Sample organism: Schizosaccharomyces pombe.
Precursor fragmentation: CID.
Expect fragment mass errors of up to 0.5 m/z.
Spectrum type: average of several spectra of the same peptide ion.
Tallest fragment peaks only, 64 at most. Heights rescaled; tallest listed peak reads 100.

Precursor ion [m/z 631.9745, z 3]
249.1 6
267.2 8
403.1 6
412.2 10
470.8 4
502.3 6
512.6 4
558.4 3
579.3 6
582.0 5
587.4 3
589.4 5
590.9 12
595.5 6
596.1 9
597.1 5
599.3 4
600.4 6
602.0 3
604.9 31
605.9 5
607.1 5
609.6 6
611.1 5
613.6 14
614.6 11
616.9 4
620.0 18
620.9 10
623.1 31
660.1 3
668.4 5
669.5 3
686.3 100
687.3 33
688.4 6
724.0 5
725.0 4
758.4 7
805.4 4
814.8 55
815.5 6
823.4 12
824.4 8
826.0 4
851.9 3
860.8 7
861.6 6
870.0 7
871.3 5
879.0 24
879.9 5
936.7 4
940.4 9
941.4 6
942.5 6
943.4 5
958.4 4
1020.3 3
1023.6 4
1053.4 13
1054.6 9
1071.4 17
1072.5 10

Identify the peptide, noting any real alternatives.
1) HEYQEALSLHPSPTER, secure

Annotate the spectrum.
686.3 -> y6, 814.8 -> y14++, 879.0 -> y15++, 1071.4 -> b9, 1053.4 -> b9-H2O, 823.4 -> y7, 412.2 -> b3-H2O or y7++, 1072.5 -> b9 iso1, 1054.6 -> b9-H2O iso1, 940.4 -> b8-H2O, 824.4 -> y7 iso1, 267.2 -> b2, 758.4 -> b6, 502.3 -> y4, 249.1 -> b2-H2O, 941.4 -> b8-H2O iso1, 871.3 -> b7, 589.4 -> y5, 1023.6 -> y9, 958.4 -> b8, 558.4 -> b4

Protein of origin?
Ribosomal lysine N-methyltransferase set10 (set10, O74738), residues 141 to 156.

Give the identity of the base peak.
The identity of the m/z 686.3 peak is y6: the last 6 residues (PSPTER), charge 1+.

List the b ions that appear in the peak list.
b2, b4, b6, b7, b8 and b9.

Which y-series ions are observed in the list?
y4, y5, y6, y7, y9, y14 and y15.